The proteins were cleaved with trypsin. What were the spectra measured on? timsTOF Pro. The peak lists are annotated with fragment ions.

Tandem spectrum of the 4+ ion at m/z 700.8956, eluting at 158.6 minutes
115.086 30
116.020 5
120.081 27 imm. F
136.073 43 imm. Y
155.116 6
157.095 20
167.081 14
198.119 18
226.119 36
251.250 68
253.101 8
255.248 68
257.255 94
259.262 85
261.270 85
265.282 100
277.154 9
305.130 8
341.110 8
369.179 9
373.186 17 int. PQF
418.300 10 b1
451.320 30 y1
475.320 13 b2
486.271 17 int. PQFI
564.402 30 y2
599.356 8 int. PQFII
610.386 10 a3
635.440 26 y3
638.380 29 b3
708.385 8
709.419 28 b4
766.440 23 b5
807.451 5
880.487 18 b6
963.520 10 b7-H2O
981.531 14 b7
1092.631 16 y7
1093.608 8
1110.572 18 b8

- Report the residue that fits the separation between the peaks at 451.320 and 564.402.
  The difference is 113.082, which corresponds to leucine or isoleucine (L/I), residue mass 113.084.

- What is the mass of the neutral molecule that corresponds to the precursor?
  Neutral mass: 2799.553 Da; formula: (m/z − 1.00728) × 4.

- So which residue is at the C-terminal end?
  Lysine, i.e. K.

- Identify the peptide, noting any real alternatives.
  1. (+304.21)-LGYAGNTEPQFIIPSC(+57.02)IAIK(+304.21) [almost certain]

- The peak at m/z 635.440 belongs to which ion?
  The peak at m/z 635.440 belongs to y3, i.e. the last 3 residues (AIK), charge 1+.